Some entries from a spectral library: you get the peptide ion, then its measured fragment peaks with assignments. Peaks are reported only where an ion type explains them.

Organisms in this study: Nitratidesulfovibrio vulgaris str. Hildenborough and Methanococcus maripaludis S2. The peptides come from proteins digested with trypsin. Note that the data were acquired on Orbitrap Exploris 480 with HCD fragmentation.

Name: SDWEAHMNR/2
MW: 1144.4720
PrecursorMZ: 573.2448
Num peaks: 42
110.0716 84 immonium H
159.0920 969 immonium W
175.0720 82 a2
175.1193 112 y1
203.0667 104 b2
209.1033 29 int(AH)
272.1363 24 y2-NH3
274.1198 53 int(DW-CO)
279.1350 93 y4^2
288.1351 41 int(WE-CO)
289.1631 109 y2
302.1149 55 int(DW)
314.6537 110 y5^2
316.1301 119 int(WE)
370.1739 69 y6-H2O^2
371.1351 64 b3-H2O
379.1753 65 y6^2
387.1655 37 int(WEA)
389.1459 175 b3
403.1815 29 y3-NH3
420.2033 337 y3
431.1566 32 int(DWE)
463.7018 347 y7-NH3^2
472.2155 455 y7^2
490.1942 36 a4
518.1895 106 b4
521.2148 20 y8-NH3^2
529.7282 161 y8^2
540.2344 48 y4-NH3
557.2628 677 y4
564.2387 99 p-H2O^2
589.2252 50 b5
611.2723 56 y5-NH3
628.3000 999 y5
698.2901 48 a6
726.2858 61 b6
739.3331 76 y6-H2O
740.3232 52 y6-NH3
757.3430 784 y6
926.3995 26 y7-NH3
943.4227 272 y7
1058.4425 24 y8
Probability correct: 0.99

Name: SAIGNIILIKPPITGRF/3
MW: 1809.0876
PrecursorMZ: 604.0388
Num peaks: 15
120.0808 357 immonium F
131.0815 273 a2
159.0769 156 b2
285.1564 247 int(IGN)
394.2276 292 y7^2
398.2437 170 int(IGNI)
458.2756 96 y8^2
571.3556 128 y10^2
627.9030 220 y11^2
690.3943 122 y6
769.9779 363 y14^2
787.4481 999 y7
826.5260 161 y15^2
915.5514 242 y8
1028.6279 155 y9
Probability correct: 0.99